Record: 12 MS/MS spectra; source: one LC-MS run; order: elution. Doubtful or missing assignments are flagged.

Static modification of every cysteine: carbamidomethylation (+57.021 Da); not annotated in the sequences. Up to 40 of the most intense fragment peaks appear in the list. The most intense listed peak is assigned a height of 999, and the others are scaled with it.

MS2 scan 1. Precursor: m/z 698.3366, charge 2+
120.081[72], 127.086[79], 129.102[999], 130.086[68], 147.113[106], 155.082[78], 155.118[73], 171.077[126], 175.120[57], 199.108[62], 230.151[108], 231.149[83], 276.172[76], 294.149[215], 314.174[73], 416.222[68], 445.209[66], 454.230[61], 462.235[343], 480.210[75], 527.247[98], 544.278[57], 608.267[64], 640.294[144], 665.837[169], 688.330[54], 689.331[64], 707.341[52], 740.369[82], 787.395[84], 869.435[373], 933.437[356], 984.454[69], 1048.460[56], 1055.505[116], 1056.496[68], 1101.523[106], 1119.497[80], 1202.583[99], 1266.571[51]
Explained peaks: immonium F at 120.081, y1-H2O at 129.102, y1-NH3 at 130.086, y1 at 147.113, y2-CH4SO at 230.151, b2 at 276.172, y2 at 294.149, b4-NH3 at 445.209, internal-PEVQ at 454.230, b4 at 462.235, y4 at 480.210, y5 at 608.267, internal-PEVQAD at 640.294, precursor-CH4SO++ at 665.837, b6 at 688.330, b6 isotope at 689.331, y6 at 707.341, b7 at 787.395, y8-CH4SO at 869.435, y8 at 933.437, y9 at 1048.460, y10-CH4SO at 1055.505, b10 at 1101.523, y10 at 1119.497, y11 at 1266.571
Putative peptide: KFADPEVQADM(ox)K selected as M+1
Certainty: confident, 99%
Other possibilities: none
Elemental formula: C60H95N15O21S
Monoisotopic mass: 1393.6548 Da
Cleavages seen: 9 of 11

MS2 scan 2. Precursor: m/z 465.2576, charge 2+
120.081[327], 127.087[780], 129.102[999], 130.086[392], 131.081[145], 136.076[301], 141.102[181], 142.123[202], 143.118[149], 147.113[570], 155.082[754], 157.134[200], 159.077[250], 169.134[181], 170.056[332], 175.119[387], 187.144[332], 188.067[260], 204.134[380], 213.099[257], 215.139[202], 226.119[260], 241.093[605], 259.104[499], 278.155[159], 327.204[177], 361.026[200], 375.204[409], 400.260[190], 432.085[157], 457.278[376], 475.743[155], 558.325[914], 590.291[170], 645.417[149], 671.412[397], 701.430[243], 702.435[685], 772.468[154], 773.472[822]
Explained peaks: y1-H2O at 129.102, y1-NH3 at 130.086, y1 at 147.113, b2-H2O at 170.056, b2 at 188.067, y2 at 204.134, b3-H2O at 241.093, b3 at 259.104, y7-H2O++ at 327.204, y4 at 400.260, y5 at 457.278, y6 at 558.325, y7 at 671.412
Putative peptide: (carb)-GSAITGPVGK
Certainty: fairly confident, 85%
Other possibilities: something unlisted (doubtful, 15%)
Elemental formula: C39H68N12O14
Monoisotopic mass: 928.4978 Da
Cleavages seen: 7 of 9

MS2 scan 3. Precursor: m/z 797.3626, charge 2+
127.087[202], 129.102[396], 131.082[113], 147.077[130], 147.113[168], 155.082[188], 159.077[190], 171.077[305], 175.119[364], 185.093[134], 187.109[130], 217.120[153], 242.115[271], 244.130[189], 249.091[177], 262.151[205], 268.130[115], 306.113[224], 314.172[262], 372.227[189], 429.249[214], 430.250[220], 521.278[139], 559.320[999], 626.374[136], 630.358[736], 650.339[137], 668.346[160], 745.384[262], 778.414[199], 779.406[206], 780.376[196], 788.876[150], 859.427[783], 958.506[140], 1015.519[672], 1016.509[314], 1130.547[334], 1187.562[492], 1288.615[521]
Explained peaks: a2 at 131.082, b2 at 159.077, y1 at 175.119, internal-PS at 185.093, b3-CH4SO at 242.115, internal-M(ox)T at 249.091, y2 at 262.151, b3 at 306.113, y5 at 559.320, y6 at 630.358, y7 at 745.384, y8 at 859.427, y10 at 1015.519, y11 at 1130.547, y12 at 1187.562, y13 at 1288.615
Putative peptide: SAM(ox)TGDGVNDAPSLSR
Certainty: confident, 99%
Other possibilities: none
Elemental formula: C62H104N20O27S
Monoisotopic mass: 1592.7100 Da
Cleavages seen: 11 of 15

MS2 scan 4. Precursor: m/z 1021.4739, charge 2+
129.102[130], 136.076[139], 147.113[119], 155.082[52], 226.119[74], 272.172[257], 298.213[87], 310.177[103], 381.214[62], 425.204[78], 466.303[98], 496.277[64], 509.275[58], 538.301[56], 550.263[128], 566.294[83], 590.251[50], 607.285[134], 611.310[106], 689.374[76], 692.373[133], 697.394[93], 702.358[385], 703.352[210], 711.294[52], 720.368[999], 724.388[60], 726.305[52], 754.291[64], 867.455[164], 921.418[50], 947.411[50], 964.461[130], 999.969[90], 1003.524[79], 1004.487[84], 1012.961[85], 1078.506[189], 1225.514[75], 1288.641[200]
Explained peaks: y1-H2O at 129.102, immonium Y at 136.076, y1 at 147.113, b2-H2O at 226.119, y2 at 310.177, y3 at 381.214, y4 at 509.275, precursor-NH3++ at 1012.961, y9 at 1078.506, y11 at 1288.641
Putative peptide: (carb)-TVEEDHPIPEEVDQAYK
Certainty: doubtful, 35%
Other possibilities: something unlisted (leaning, 65%)

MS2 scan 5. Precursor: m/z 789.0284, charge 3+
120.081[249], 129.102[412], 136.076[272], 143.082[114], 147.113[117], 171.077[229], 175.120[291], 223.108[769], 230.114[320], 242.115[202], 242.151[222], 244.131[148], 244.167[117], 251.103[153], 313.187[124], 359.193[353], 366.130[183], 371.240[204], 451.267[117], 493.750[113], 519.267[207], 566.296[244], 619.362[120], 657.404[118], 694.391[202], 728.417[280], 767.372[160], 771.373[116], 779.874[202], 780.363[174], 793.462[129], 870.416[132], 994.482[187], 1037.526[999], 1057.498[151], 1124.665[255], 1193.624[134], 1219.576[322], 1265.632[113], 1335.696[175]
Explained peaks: immonium F at 120.081, immonium Y at 136.076, y1 at 175.120, a2 at 223.108, b2 at 251.103, b3 at 366.130, y3 at 451.267, y4 at 566.296, y5 at 694.391, y6 at 793.462, y14++ at 870.416, y18++ at 1057.498
Putative peptide: SYDATSHFETTTDDVKDIYR selected as M+1
Certainty: fairly confident, 90%
Other possibilities: none
Elemental formula: C102H150N26O39
Monoisotopic mass: 2363.0553 Da
Cleavages seen: 8 of 19

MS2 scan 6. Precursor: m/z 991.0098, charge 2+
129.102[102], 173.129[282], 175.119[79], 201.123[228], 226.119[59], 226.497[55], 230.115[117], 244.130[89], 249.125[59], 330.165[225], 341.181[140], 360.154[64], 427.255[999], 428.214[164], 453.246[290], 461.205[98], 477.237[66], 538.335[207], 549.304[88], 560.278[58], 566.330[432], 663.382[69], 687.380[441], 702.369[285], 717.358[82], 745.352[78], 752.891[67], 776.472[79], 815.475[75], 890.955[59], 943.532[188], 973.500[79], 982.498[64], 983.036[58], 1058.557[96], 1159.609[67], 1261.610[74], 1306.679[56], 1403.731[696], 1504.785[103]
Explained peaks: y1 at 175.119, internal-PFTD at 461.205, internal-VEFT at 477.237, y7 at 687.380, y13++ at 702.369, internal-PFTDQK at 717.358, y14++ at 752.891, y8 at 815.475, y16++ at 890.955, y9 at 943.532, y10 at 1058.557, y11 at 1159.609, y12 at 1306.679, y13 at 1403.731, y14 at 1504.785
Putative peptide: VVEFTPFTDQKPGTSGLR selected as M+2
Certainty: fairly confident, 90%
Other possibilities: none
Elemental formula: C89H139N23O28
Monoisotopic mass: 1978.0160 Da
Cleavages seen: 10 of 17

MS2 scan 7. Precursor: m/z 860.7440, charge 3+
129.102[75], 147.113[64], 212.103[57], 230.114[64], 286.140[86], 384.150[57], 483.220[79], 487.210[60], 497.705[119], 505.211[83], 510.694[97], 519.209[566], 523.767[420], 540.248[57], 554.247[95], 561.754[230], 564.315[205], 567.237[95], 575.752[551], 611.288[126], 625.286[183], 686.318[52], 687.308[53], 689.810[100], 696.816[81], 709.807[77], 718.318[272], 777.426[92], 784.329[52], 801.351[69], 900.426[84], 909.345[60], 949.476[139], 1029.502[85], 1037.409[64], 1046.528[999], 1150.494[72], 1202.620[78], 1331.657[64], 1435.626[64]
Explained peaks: y1-H2O at 129.102, y1 at 147.113, b2-H2O at 212.103, b2 at 230.114, internal-VEG at 286.140, internal-PGDN at 384.150, internal-PGDNV at 483.220, b8-NH3++ at 510.694, b8++ at 519.209, y10++ at 523.767, y5 at 564.315, b9-NH3++ at 567.237, b9++ at 575.752, b10++ at 625.286, b11++ at 689.810, b12-NH3++ at 709.807, b12++ at 718.318, y7 at 777.426, b7 at 909.345, y9 at 949.476, y10-NH3 at 1029.502, b8 at 1037.409, y10 at 1046.528, b9 at 1150.494, y12 at 1202.620, y13 at 1331.657, b12 at 1435.626
Putative peptide: (carb)-SVEM(ox)HHEQLVEGVPGDNVGFNVK
Certainty: fairly confident, 85%
Other possibilities: something unlisted (doubtful, 15%)
Elemental formula: C110H170N32O38S
Monoisotopic mass: 2579.2075 Da
Cleavages seen: 12 of 22

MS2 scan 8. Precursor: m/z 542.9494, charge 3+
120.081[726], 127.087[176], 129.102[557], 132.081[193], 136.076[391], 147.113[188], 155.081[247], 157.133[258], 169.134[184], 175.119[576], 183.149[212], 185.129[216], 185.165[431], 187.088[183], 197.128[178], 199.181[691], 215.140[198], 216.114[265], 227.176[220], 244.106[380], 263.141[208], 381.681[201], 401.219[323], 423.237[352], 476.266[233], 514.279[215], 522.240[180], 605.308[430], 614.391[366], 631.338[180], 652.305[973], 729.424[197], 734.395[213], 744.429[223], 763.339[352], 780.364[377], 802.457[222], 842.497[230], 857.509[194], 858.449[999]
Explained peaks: immonium F at 120.081, y1 at 175.119, a2 at 199.181, b2 at 227.176, y7-H2O++ at 381.681, y3 at 423.237, internal-NFM(ox)L at 522.240, y6 at 652.305, y7-NH3 at 763.339, y7 at 780.364
Putative peptide: IIPNFM(ox)LQGGDFTR selected as M+2
Certainty: leaning, 75%
Other possibilities: something unlisted (doubtful, 25%)

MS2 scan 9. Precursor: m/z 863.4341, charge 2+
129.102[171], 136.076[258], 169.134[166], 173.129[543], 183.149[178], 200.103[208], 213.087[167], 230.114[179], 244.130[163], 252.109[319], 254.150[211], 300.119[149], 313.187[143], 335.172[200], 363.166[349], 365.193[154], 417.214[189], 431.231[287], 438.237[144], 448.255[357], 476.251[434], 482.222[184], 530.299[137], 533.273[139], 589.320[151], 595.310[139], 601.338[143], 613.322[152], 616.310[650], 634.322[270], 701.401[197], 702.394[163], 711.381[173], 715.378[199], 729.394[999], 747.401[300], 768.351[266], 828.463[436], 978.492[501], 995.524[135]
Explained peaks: none made
Putative peptide: unidentified

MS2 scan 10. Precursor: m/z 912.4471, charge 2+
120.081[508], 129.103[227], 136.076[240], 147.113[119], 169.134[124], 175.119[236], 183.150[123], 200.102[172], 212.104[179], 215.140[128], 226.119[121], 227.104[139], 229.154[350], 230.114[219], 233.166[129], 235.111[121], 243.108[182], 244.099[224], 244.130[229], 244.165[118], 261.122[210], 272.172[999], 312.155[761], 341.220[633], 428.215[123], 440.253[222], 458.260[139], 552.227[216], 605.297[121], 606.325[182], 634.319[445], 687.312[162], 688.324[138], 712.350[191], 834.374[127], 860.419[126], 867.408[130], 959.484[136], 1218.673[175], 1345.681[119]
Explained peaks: immonium F at 120.081, immonium Y at 136.076, b2-H2O at 226.119, b2-NH3 at 227.104, y2-H2O at 243.108, b2 at 244.130, y2 at 261.122, a5 at 606.325, b5 at 634.319, b7 at 860.419, b8 at 959.484, b12 at 1345.681
Putative peptide: KDQYVPEVSALDFAQN
Certainty: fairly confident, 90%
Other possibilities: none
Elemental formula: C81H122N20O28
Monoisotopic mass: 1822.8737 Da
Cleavages seen: 6 of 15

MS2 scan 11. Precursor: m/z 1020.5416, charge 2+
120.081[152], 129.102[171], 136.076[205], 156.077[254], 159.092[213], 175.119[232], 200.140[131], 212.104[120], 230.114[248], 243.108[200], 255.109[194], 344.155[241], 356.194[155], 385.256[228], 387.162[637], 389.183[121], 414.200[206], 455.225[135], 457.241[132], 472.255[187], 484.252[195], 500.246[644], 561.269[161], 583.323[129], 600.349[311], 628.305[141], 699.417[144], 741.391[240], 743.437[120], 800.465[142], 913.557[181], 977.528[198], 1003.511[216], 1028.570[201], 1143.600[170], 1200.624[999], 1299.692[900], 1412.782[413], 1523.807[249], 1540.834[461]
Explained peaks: y1 at 175.119, internal-NP at 212.104, internal-QN at 243.108, b2-H2O at 255.109, internal-QNI at 356.194, y3 at 385.256, b3 at 387.162, a4 at 472.255, internal-QNIQ at 484.252, b4 at 500.246, y5-NH3 at 583.323, y5 at 600.349, b5 at 628.305, y6 at 699.417, b6 at 741.391, y7 at 800.465, y8 at 913.557, y9 at 1028.570, y10 at 1143.600, y11 at 1200.624, y12 at 1299.692, y13 at 1412.782, y14-NH3 at 1523.807, y14 at 1540.834
Putative peptide: (carb)-TQNIQIVGDDLTVTNPLR
Certainty: fairly confident, 85%
Other possibilities: something unlisted (doubtful, 15%)
Elemental formula: C86H146N26O31
Monoisotopic mass: 2039.0647 Da
Cleavages seen: 13 of 17

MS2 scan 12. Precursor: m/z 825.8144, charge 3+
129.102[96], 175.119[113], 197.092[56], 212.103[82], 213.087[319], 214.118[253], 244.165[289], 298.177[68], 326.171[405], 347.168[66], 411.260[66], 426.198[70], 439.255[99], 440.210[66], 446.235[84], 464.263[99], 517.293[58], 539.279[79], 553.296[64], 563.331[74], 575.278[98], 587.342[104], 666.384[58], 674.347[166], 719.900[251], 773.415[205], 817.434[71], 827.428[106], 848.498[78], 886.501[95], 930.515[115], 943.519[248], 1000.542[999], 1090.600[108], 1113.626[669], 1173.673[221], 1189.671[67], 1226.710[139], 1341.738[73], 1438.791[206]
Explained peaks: a1 at 129.102, y2 at 244.165, b4 at 464.263, b10++ at 517.293, b5 at 563.331, y10++ at 587.342, b8 at 848.498, b11 at 1090.600, y10 at 1173.673, b12 at 1189.671
Putative peptide: (carb)-LLGHVTIAQGGVLPNIHQNLLPK
Certainty: doubtful, 25%
Other possibilities: something unlisted (leaning, 75%)

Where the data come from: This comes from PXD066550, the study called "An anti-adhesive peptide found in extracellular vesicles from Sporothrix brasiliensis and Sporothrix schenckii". Taxon: Sporothrix sp. The protein sample was treated with trypsin for digestion. How were the spectra acquired? On Orbitrap Exploris 480, using HCD.